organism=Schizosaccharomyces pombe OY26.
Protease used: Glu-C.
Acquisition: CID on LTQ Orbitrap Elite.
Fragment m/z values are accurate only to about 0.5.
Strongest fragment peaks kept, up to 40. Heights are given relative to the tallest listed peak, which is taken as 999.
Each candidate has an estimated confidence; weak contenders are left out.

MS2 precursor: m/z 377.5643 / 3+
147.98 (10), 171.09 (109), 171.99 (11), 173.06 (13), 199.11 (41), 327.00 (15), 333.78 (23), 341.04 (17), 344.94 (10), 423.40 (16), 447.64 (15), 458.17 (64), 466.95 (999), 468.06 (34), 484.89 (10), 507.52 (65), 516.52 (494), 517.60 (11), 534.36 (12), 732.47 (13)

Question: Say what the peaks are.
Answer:
- y8(2+), 466.95
- y9(2+), 516.52
- b2, 199.11
- y9-18(2+), 507.52
- a2, 171.09

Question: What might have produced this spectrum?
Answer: VVSLTKKINE
Posterior probability: 99%

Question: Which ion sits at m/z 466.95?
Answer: The peak at m/z 466.95 comes from y8(2+), that is, the last 8 residues (SLTKKINE), charge 2+.

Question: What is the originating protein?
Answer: Serine hydroxymethyltransferase, mitochondrial (shm2, Q10104), residues 435 to 444.